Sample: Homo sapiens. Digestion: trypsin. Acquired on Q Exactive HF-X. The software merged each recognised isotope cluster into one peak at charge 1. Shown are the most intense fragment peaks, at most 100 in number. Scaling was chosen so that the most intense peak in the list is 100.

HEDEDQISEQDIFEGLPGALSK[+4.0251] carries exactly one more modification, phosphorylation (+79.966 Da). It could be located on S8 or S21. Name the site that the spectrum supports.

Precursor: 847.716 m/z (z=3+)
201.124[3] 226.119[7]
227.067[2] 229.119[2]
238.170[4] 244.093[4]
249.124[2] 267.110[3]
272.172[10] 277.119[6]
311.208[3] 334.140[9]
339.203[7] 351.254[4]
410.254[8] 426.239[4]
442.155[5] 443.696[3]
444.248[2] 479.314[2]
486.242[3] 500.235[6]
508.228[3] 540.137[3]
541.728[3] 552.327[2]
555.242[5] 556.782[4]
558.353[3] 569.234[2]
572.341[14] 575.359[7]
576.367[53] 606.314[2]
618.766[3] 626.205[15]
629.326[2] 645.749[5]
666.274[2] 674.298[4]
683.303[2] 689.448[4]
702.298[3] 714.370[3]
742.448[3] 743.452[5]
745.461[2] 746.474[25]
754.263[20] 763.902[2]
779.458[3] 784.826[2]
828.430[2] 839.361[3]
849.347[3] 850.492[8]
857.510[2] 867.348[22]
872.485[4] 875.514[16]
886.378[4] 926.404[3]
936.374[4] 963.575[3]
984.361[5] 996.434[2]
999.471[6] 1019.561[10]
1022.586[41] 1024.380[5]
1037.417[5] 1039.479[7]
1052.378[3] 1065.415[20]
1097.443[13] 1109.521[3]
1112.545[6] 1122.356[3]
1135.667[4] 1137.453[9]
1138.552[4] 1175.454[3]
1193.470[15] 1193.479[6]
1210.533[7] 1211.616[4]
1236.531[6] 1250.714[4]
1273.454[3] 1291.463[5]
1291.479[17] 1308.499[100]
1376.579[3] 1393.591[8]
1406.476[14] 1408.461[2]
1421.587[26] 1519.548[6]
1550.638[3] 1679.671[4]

HEDEDQIS[+79.9663]EQDIFEGLPGALSK[+4.0251], modified at S8. The assignment to S8 agrees with y6 at 576.367, y8 at 746.474 and y10 at 1022.586, while the assignment to S21 does not.

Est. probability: 99%
Marked peaks:
| m/z | ion |
|---|---|
| 238.170 | y2 |
| 351.254 | y3 |
| 479.314 | y5 |
| 576.367 | y6 |
| 689.448 | y7 |
| 746.474 | y8 |
| 875.514 | y9 |
| 1022.586 | y10 |
| 1135.667 | y11 |
| 267.110 | b2 |
| 626.205 | b5 |
| 754.263 | b6 |
| 867.348 | b7 |
| 1291.463 | b10 |
| 1406.476 | b11 |
| 1519.548 | b12 |
| 558.353 | y6-H2O |
| 857.510 | y9-H2O |
| 849.347 | b7-H2O |
| 936.374 | b8-H3PO4 |
| 1065.415 | b9-H3PO4 |
| 1193.470 | b10-H3PO4 |
| 1308.499 | b11-H3PO4 |
| 1421.587 | b12-H3PO4 |
| 784.826 | b13-H3PO4++ |
| 201.124 | int(LS) |
| 226.119 | int(PGA) |
| 229.119 | int(DI) |
| 244.093 | int(DQ) |
| 249.124 | int(FE-CO) |
| 277.119 | int(FE) |
| 334.140 | int(FEG) |
| 339.203 | int(LPGA) |
| 540.137 | int(S[+79.9663]EQD) |